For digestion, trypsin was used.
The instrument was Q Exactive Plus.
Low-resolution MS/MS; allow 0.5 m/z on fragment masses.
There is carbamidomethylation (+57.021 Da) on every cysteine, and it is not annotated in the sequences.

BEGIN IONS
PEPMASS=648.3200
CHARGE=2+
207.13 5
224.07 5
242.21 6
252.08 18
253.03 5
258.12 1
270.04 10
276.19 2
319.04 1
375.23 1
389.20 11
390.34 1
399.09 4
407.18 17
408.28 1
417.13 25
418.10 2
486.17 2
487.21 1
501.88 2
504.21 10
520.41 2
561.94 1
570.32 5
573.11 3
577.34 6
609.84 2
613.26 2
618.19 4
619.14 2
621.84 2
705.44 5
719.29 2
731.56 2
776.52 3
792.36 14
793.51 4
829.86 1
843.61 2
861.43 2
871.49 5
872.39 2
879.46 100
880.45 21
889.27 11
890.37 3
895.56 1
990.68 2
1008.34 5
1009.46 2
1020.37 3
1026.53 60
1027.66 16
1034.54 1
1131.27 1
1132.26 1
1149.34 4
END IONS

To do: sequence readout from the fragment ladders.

The 2+ precursor at m/z 648.3200 corresponds to a neutral mass of 1294.625 Da.

y ladder, starting at 19.018 for water plus a proton, read from the C-terminus:
y(n) 407.18: +388.16 = a gap of unknown composition
y(n) 520.41: +113.23 = L/I
y(n) 577.34: +56.93 = G
y(n) 705.44: +128.10 = K/Q
y(n) 792.36: +86.92 = S
y(n) 879.46: +87.10 = S
y(n) 1026.53: +147.07 = F
From the last y ion to the intact peptide (MH+): 269.10 = a gap (could be L/I + R, in either order)

b series, read from the N-terminus, starting from a proton (1.007):
b2 270.04: +269.03 = a gap (could be L/I + R, in either order)
b3 417.13: +147.09 = F
b4 504.21: +87.08 = S
b(n) 776.52: +272.31 = a gap of unknown composition
b(n) 889.27: +112.75 = L/I
b(n) 1020.37: +131.10 = M
b(n) 1149.34: +128.97 = E
How far from the last b ion to MH+ minus water? 128.28 = K/Q

So far the sequence reads [269.03]FSS(K/Q)GLME(K/Q), with masses in place of the unread parts. I and L are not distinguished.

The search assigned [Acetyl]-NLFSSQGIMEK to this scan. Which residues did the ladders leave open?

The gap of 269.03 is [Acetyl]-NL, calculated 269.138.
The peptide's calculated mass is 1294.623 Da.

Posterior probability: 85%
Peak assignments: 879.46 (y8), 1026.53 (y9), 417.13 (b3), 880.45 (y8 M+1), 252.08 (b2-H2O), 407.18 (y3), 1027.66 (y9 M+1), 792.36 (y7), 889.27 (b8), 389.20 (a3 or y3-H2O), 270.04 (b2), 504.21 (b4), 577.34 (y5), 242.21 (a2), 570.32 (y10++), 871.49 (b8-H2O), 705.44 (y6), 1008.34 (y9-H2O), 399.09 (b3-H2O), 1149.34 (b10), 793.51 (y7 M+1), 573.11 (b5-H2O), 776.52 (b7), 890.37 (b8 M+1), 1020.37 (b9), 520.41 (y4), 418.10 (b3 M+1), 408.28 (y3 M+1)